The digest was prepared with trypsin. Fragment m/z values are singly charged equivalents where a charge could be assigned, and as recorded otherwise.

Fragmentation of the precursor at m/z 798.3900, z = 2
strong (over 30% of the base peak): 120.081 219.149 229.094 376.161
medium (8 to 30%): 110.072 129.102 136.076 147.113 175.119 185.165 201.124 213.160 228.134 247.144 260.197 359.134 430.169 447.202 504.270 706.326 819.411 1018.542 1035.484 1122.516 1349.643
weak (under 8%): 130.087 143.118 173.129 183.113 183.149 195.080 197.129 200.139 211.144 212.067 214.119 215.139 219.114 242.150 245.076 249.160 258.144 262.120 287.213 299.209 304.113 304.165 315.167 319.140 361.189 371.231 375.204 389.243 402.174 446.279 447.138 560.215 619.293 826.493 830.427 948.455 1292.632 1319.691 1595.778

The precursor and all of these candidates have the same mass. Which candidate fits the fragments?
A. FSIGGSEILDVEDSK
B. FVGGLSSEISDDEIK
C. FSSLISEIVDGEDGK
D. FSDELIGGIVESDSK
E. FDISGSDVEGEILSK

FVGGLSSEISDDEIK, labeled B. The counts of b and y ions that match are 1 for A, 15 for B, 1 for C, 1 for D and 1 for E.

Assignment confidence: near certain, 99%
Assignments: 120.081 (immonium F) | 129.102 (y1-H2O) | 130.087 (y1-NH3) | 147.113 (y1) | 173.129 (int(LS-CO)) | 183.113 (int(LS-H2O)) | 201.124 (int(LS)) | 214.119 (int(VGG)) | 219.149 (a2) | 228.134 (int(GGL)) | 245.076 (int(DE)) | 247.144 (b2) | 258.144 (int(GLS)) | 260.197 (y2) | 304.113 (int(SSE)) | 304.165 (b3) | 315.167 (int(GGLS)) | 361.189 (b4) | 371.231 (y3-H2O) | 389.243 (y3) | 447.138 (int(SDDE)) | 504.270 (y4) | 619.293 (y5) | 706.326 (y6) | 819.411 (y7) | 948.455 (y8) | 1035.484 (y9) | 1122.516 (y10) | 1292.632 (y12) | 1349.643 (y13) | 1595.778 (parent)